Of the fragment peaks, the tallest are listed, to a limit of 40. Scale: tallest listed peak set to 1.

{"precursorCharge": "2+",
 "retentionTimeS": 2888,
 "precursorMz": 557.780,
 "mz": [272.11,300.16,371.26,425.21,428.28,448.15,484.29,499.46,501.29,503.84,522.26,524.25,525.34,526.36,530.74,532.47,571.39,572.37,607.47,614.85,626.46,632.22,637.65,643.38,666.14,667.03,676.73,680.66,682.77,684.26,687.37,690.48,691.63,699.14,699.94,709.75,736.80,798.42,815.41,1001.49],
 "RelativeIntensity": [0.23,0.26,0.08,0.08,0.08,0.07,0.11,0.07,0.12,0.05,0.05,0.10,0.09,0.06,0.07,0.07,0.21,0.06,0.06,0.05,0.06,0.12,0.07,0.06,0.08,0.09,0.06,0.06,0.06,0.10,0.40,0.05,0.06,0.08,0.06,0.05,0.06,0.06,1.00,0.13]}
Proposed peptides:
1. IWQYVYS[Formyl]K: 90%
Mods: formylation on S7
Molecular formula: C55H75N11O14
Monoisotopic mass: 1113.5495 Da
Share of listed intensity explained: 54%
Bond coverage: 5 of 7
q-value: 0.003
Residues the ladder does not order: Y6-K8
Assignments:
272.11  a2
300.16  b2
425.21  y3
428.28  b3
501.29  y7^2
524.25  y4
687.37  y5
690.48  b5
798.42  y6-NH3
815.41  y6
1001.49  y7

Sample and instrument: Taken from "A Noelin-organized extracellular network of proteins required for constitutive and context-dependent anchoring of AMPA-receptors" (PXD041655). The study covers Mus musculus and Rattus norvegicus. The enzyme used for digestion was trypsin. Fragmentation technique: CID. The fragment scans are low resolution (about ±0.5 m/z).